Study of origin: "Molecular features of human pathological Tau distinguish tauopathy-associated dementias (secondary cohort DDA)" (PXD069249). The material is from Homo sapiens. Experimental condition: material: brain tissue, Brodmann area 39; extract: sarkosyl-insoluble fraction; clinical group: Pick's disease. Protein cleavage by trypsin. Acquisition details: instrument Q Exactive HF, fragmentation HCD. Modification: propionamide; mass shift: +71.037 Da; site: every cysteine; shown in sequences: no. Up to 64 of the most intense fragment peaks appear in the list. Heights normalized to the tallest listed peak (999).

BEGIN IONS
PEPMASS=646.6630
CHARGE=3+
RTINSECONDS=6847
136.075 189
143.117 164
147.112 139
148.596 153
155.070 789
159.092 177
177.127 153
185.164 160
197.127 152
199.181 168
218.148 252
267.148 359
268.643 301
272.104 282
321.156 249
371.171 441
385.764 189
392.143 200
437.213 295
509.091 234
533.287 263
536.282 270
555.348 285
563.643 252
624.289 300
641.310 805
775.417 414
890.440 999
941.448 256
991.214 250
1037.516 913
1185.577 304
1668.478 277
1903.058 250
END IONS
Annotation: y1 147.112; y2 218.148; y5 533.287; y5^2+ 267.148; y7 775.417; y8 890.440; y9 1037.516; b6 641.310; y8-NH3^2+ 437.213; b6-NH3 624.289; internal PC 272.104; internal PCV 371.171; internal FDE 392.143
Rank 1: QAAPCVLFFDELDSIAK - fairly high
Chemical formula: C88H136N20O27S
Error: +3.5 ppm
Matched intensity: 52%
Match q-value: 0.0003
Measured neutral mass: 1936.967 Da